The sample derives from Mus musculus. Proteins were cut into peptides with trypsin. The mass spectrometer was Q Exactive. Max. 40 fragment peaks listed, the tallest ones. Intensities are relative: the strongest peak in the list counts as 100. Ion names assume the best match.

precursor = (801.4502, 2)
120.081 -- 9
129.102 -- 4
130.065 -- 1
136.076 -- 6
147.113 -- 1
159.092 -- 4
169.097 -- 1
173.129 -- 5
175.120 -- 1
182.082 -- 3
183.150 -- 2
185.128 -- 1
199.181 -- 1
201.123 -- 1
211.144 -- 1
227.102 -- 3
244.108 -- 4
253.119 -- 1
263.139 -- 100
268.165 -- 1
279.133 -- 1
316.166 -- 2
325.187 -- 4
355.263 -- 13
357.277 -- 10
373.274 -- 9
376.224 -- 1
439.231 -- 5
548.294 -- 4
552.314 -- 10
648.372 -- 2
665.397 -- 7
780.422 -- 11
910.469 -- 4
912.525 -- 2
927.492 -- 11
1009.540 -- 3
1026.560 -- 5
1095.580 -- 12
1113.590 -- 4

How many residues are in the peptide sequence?
It contains 14 residues.

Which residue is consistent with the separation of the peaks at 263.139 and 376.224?
The step is 113.085; leucine or isoleucine (L/I) has residue mass 113.084 and matches it.

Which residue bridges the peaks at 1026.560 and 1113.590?
The distance between the peaks is 87.030, which fits the residue mass of serine (S), 87.032.

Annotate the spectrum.
263.14 -> y2 +PF | 376.22 -> y3 +I | 325.19 -> b3 +NPL | 439.23 -> b4 +N | 552.31 -> b5 +I | 665.40 -> b6 +I | 780.42 -> b7 +D | 927.49 -> b8 +F | 1026.56 -> b9 +V | 1113.59 -> b10 +S | 648.37 -> b6-NH3 | 910.47 -> b8-NH3 | 1009.54 -> b9-NH3 | 1095.58 -> b10-H2O | 173.13 -> int. SI-CO | 183.15 -> int. PL-CO | 201.12 -> int. SI | 211.14 -> int. PL | 120.08 -> F immonium

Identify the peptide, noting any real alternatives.
NPLNIIDFVSIIPF
ID confidence: 99%

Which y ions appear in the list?
y2 and y3.

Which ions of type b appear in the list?
b3, b4, b5, b6, b7, b8, b9 and b10.